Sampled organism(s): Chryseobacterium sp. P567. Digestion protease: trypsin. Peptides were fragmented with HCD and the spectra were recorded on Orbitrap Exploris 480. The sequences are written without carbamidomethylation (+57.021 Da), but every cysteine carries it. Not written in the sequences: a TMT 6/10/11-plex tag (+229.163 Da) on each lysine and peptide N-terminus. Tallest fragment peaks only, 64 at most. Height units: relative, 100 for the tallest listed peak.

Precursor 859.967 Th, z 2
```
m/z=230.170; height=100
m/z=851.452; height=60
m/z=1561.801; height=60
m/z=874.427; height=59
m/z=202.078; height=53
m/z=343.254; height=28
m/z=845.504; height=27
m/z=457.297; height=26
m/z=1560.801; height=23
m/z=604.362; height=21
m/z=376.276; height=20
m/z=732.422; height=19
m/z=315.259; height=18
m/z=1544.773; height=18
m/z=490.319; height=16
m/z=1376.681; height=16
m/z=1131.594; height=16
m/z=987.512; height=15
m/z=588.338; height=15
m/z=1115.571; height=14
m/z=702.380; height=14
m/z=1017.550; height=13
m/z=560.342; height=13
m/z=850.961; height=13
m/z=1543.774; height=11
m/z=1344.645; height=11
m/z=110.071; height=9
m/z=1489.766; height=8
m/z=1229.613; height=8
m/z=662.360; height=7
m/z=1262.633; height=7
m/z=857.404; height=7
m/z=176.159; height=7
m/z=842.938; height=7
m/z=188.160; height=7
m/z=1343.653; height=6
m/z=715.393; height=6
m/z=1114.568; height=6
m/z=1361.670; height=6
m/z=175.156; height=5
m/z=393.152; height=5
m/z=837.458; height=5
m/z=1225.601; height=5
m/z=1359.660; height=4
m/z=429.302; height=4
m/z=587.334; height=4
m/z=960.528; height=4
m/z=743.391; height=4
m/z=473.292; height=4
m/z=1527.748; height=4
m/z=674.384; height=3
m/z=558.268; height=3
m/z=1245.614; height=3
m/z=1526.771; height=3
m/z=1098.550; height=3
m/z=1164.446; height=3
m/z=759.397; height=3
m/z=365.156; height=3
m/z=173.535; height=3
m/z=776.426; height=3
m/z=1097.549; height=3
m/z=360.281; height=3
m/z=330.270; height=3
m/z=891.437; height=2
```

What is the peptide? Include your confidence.
LNMNGDIQNNK
Est. probability: 0.99

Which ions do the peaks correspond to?
intact tag at 230.170, prec-NH3(2+) at 851.452, b6 at 874.427, b1 at 343.254, y5 at 845.504, b2 at 457.297, y3 at 604.362, y1 at 376.276, y4 at 732.422, a1 at 315.259, y2 at 490.319, y10 at 1376.681, y8 at 1131.594, b7 at 987.512, b3 at 588.338, b8 at 1115.571, b4 at 702.380, y7 at 1017.550, a3 at 560.342, prec-H2O(2+) at 850.961, b9 at 1229.613, y9 at 1262.633, b6-NH3 at 857.404, b10 at 1343.653, y4-NH3 at 715.393, y8-NH3 at 1114.568, y10-NH3 at 1359.660, a2 at 429.302, y3-NH3 at 587.334, y6 at 960.528, y2-NH3 at 473.292, a4 at 674.384, y9-NH3 at 1245.614, b8-NH3 at 1098.550, b5 at 759.397